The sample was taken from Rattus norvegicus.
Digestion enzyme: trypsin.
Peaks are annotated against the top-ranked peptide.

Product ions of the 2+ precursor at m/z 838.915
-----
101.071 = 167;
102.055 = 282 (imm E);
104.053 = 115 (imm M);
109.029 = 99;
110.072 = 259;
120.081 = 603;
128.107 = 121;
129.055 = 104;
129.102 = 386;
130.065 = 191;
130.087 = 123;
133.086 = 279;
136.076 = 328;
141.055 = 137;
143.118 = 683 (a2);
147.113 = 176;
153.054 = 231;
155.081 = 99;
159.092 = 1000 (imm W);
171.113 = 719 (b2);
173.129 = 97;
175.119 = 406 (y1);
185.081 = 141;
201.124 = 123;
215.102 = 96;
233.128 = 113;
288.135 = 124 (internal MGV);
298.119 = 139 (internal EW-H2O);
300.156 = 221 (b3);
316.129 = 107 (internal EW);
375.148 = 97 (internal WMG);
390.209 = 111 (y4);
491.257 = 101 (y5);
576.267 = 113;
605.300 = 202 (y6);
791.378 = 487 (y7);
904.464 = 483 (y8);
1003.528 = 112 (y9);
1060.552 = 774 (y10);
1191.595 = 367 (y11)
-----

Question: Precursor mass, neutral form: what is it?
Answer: First m/z − 1.00728, then × 2: 1675.815 Da.

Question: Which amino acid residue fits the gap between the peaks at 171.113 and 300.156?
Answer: Taking the difference yields 129.043, in agreement with glutamate (E), residue mass 129.043.

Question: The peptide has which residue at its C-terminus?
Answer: Arginine [R].

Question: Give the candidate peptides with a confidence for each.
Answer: GLEWMGVIWNTGGTR
Match confidence: firm
Next best: none found

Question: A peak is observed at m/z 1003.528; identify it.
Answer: m/z 1003.528, ion y9, the last 9 residues (VIWNTGGTR), charge 1+.

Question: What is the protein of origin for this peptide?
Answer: Ig-like domain-containing protein (A0ABK0L5I9), residues 63 to 77.